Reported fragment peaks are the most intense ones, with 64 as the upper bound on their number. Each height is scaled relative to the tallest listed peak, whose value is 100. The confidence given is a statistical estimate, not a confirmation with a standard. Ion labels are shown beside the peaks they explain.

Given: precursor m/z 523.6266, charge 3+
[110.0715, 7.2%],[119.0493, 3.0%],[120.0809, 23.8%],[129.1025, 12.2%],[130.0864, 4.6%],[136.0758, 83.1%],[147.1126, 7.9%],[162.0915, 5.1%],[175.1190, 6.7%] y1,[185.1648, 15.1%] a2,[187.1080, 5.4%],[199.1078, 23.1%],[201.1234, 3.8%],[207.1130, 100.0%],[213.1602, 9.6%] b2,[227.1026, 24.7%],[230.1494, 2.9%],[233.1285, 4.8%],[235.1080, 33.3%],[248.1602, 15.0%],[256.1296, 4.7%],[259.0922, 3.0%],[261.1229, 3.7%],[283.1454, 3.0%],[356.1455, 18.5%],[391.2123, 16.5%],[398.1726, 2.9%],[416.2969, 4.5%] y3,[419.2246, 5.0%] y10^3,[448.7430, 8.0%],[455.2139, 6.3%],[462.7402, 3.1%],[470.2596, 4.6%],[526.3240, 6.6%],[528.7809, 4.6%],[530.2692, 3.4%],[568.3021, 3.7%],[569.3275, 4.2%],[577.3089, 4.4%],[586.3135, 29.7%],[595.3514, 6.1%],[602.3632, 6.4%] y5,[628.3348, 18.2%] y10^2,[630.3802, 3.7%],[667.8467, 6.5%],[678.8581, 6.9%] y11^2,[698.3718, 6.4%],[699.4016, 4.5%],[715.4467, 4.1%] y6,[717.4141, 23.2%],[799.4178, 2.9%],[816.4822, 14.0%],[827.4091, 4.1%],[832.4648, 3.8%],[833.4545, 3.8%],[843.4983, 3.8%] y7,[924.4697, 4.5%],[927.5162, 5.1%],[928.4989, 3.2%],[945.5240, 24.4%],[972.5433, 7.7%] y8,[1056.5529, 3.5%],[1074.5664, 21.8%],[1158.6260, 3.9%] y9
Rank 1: VLTPE(+57.02)EQLADKLR 0.35; alternatively something else 0.65
Precursor neutral mass: 1567.858 Da

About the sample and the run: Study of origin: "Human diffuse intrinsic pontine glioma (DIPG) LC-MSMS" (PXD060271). The material is from Homo sapiens. Proteins were cut into peptides with trypsin. Fragmentation by HCD; spectra measured on Q Exactive HF.